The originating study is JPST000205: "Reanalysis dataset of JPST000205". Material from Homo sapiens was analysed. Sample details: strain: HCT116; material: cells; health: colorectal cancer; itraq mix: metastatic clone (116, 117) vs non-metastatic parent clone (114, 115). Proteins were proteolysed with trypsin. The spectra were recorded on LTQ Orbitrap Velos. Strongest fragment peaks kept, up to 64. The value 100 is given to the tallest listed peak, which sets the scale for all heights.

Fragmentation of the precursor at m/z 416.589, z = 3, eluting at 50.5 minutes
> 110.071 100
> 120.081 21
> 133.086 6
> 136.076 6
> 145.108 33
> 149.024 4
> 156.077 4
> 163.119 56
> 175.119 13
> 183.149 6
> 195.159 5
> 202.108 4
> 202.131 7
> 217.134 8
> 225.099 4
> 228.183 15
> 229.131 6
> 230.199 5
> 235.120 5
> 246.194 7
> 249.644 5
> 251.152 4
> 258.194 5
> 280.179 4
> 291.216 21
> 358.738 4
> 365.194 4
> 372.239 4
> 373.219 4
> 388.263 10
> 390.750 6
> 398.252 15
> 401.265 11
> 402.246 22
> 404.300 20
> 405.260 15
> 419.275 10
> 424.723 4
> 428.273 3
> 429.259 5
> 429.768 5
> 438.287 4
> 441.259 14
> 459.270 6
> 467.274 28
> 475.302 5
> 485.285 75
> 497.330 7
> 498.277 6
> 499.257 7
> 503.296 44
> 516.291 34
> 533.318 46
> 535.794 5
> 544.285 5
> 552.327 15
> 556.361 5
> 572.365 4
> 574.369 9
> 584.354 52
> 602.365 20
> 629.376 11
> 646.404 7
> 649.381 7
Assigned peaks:
mz,ion
145.108,tag ion
202.131,b1
291.216,y1
398.252,b3-H2O
401.265,y2-H2O
402.246,y2-NH3
419.275,y2
475.302,a4
485.285,b4-H2O
503.296,b4
516.291,y3-NH3
533.318,y3
574.369,a5
584.354,b5-H2O
602.365,b5
629.376,y4-NH3
646.404,y4
Peptide call: [iTRAQ4plex]-GLTSVINQK[iTRAQ4plex]
Conf.: 0.99
Modifications: an iTRAQ 4-plex tag on the N-terminus and an iTRAQ 4-plex tag on K9
Share of listed intensity explained: 47%
Backbone bonds with an ion: 6 of 8
Protein's organism: Homo sapiens
Neutral mass: 1246.745 Da
Residues the ladder does not order: L2-S4